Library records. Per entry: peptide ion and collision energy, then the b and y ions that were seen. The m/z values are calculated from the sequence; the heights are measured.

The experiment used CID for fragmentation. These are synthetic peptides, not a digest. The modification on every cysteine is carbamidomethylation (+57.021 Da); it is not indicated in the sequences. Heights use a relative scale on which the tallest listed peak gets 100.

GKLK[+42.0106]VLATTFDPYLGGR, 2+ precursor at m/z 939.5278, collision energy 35
289.162 1 y3
299.208 1 b3
402.246 1 y4
469.313 6 b4
551.337 1 b10++
568.382 13 b5
662.362 100 y6
681.466 15 b6
752.503 22 b7
777.389 14 y7
790.428 1 y14++
853.551 12 b8
911.017 2 y16++
924.457 15 y8
954.598 7 b9
1025.505 19 y9
1101.667 9 b10
1126.553 32 y10
1197.590 30 y11
1216.694 49 b11
1310.674 28 y12
1313.746 2 b12
1409.742 13 y13
1476.810 1 b13
1579.848 3 y14
1589.894 4 b14

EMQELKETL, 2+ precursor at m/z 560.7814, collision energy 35
233.150 18 y2
261.090 6 b2
362.192 7 y3
389.149 5 b3
430.740 17 y7++
444.710 2 b7++
490.287 100 y4
495.234 32 b8++
496.260 9 y8++
518.192 7 b4
603.371 31 y5
631.276 17 b5
732.414 28 y6
759.371 5 b6
860.472 18 y7
888.413 12 b7
989.461 17 b8

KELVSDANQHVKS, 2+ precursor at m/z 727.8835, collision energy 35
234.145 9 y2
258.145 7 b2
333.213 9 y3
371.229 9 b3
429.222 1 b8++
470.272 36 y4
493.239 5 y9++
542.773 7 y10++
557.329 3 b5
561.781 84 b10++
598.331 10 y5
599.315 22 y11++
611.315 83 b11++
663.836 32 y12++
672.356 39 b6
675.362 100 b12++
712.374 14 y6
743.393 5 b7
783.411 49 y7
857.436 7 b8
898.438 28 y8
985.495 92 b9
1084.538 23 y10
1122.554 21 b10
1197.622 23 y11
1221.622 69 b11
1326.665 10 y12

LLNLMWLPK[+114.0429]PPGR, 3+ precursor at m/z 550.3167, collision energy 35
213.627 2 y4++
227.175 5 b2
329.193 1 y3
334.696 1 y5++
341.218 3 b3
383.222 100 y6++
426.246 21 y4
439.764 15 y7++
454.302 4 b4
532.804 13 y8++
585.343 7 b5
598.324 10 y9++
612.352 7 b9++
654.866 6 y10++
660.878 1 b10++
668.384 2 y5
711.887 24 y11++
765.437 12 y6
768.429 5 y12++
771.422 7 b6
878.521 2 y7
884.506 9 b7

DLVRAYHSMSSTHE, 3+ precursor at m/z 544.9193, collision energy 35
229.118 7 b2
285.119 21 y2
346.139 4 y6++
386.167 7 y3
389.655 21 y7++
428.227 100 b7++
458.185 29 y8++
471.743 36 b8++
473.199 14 y4
484.288 11 b4
537.263 29 b9++
555.325 7 b5
560.231 39 y5
575.235 11 y10++
580.779 32 b10++
624.296 25 b11++
653.286 21 y11++
674.819 50 b12++
691.272 7 y6
702.820 25 y12++
718.388 61 b6
743.349 68 b13++
778.304 36 y7
855.447 46 b7
942.479 11 b8

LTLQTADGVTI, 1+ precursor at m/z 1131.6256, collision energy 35
557.329 3 b5
628.366 3 b6
676.351 2 y7
743.393 7 b7
800.415 3 b8
804.410 2 y8
899.483 52 b9
917.494 2 y9
1000.531 27 b10
1018.542 100 y10

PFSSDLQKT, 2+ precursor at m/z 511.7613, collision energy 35
245.128 22 b2
248.160 12 y2
332.160 8 b3
376.219 2 y3
419.193 2 b4
452.232 9 b8++
463.235 5 y8++
489.303 31 y4
534.219 20 b5
604.330 8 y5
647.304 9 b6
691.362 11 y6
775.362 40 b7
778.394 100 y7
903.457 14 b8
925.463 17 y8

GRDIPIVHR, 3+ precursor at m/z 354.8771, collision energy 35
156.593 7 y2++
175.119 10 y1
206.127 10 y3++
214.130 9 b2
262.669 4 y4++
270.150 100 b5++
311.195 25 y5++
312.178 51 y2
326.692 19 b6++
329.157 14 b3
367.737 18 y6++
376.227 9 b7++
411.246 88 y3
442.241 31 b4
444.756 7 b8++
524.330 14 y4
539.294 2 b5
621.383 3 y5
652.378 17 b6
751.446 2 b7

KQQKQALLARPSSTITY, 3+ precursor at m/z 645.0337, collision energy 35
283.129 17 y2
413.251 1 b7++
469.793 2 b8++
505.311 2 b9++
513.314 4 b4
554.803 4 y10++
583.362 10 b10++
584.293 2 y5
675.404 2 b12++
718.920 3 b13++
768.377 3 y7
769.444 18 b14++
825.986 100 b15++
876.510 80 b16++
902.999 1 y16++
995.516 1 y9

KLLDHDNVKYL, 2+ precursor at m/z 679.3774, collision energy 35
295.165 11 y2
355.270 2 b3
418.717 2 b7++
423.260 9 y3
468.251 6 b8++
470.297 29 b4
522.329 3 y4
532.298 51 b9++
558.788 3 y9++
607.356 5 b5
613.830 100 b10++
615.330 13 y10++
636.372 14 y5
722.383 15 b6
751.398 4 y6
836.426 4 b7
888.457 34 y7
935.495 39 b8
1003.484 4 y8
1063.589 22 b9
1116.568 4 y9
1229.652 10 y10